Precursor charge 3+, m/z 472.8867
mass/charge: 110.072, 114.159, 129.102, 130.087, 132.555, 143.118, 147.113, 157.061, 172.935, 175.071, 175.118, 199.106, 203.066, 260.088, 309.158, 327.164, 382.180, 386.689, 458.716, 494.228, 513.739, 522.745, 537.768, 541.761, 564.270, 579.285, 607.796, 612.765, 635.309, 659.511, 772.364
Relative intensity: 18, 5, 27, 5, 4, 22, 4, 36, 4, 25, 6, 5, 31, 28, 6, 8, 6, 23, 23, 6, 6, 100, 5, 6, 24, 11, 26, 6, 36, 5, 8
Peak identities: [(175.118, "y1 +R"), (564.270, "y5"), (635.309, "y6 +A"), (772.364, "y7 +H"), (386.689, "y7 2+"), (458.716, "y9 2+ +SG"), (494.228, "y10 2+ +A"), (522.745, "y11 2+ +G"), (579.285, "y12 2+ +L"), (607.796, "y13 2+ +G"), (203.066, "b2 +SD"), (260.088, "b3 +G"), (309.158, "y6-H2O 2+"), (513.739, "y11-H2O 2+"), (612.765, "b14-H2O 2+"), (175.071, "a2"), (110.072, "imm H")]
Peptide call: SDGLGASGHASSTNR (prob. 99%)
Formula: C54H89N21O24
Monoisotopic mass: 1415.6389 Da
Precursor error: -0.5 ppm
Share of listed intensity explained: 73%
Cleavages seen: 9 of 14
Source protein: BTB/POZ domain-containing protein 8 (Btbd8, D3YUB6)
Protein positions: 580-594
Order not fixed by the main ion series: S1-D2, S7-G8, S11-N14

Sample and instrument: Sample origin: Mus musculus. The sample: material: brain. The proteins underwent trypsin digestion. What were the spectra measured on? Q Exactive.